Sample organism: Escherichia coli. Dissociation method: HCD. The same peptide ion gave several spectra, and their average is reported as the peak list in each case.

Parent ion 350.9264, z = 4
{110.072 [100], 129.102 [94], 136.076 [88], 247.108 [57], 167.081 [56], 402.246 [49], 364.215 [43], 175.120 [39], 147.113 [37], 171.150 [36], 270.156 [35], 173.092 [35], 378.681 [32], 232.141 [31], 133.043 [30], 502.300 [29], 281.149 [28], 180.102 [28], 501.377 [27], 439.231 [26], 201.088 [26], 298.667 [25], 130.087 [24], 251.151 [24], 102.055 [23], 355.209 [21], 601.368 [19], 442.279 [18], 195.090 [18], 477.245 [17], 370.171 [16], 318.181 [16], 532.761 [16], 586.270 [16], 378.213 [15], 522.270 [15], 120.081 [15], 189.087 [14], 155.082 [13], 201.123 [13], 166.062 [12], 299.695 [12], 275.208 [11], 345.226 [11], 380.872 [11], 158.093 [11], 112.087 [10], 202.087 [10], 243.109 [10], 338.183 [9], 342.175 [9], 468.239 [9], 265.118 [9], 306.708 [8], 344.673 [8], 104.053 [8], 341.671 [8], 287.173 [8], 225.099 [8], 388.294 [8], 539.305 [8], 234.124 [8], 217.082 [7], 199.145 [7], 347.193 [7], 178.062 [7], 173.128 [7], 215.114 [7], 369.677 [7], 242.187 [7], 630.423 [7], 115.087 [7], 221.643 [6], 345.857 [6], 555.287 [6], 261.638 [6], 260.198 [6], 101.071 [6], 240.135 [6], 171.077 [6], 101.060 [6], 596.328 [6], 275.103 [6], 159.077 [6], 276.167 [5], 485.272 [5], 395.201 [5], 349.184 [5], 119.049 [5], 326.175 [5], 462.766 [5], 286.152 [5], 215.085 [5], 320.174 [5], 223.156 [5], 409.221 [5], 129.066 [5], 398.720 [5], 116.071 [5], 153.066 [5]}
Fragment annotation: 110.07 is H immonium | 129.10 is y1-H2O+ | 147.11 is y1+ | 130.09 is y1-NH3+ | 102.06 is a1+ | 380.87 is y10+++ | 342.18 is y6++ | 104.05 is M immonium | 347.19 is y3+ | 555.29 is y5+ | 101.07 is Q immonium | 462.77 is y8++ | 398.72 is y7++
Assignment: EMSEKLQAHAEK
Probability correct: 90%
Mods: none
Explained intensity: 20%
From protein: Agmatinase (speB, P60651)
Residues: 100-111
Order not fixed by the main ion series: E1-M2, S3-E4, A8-H9, A10-E11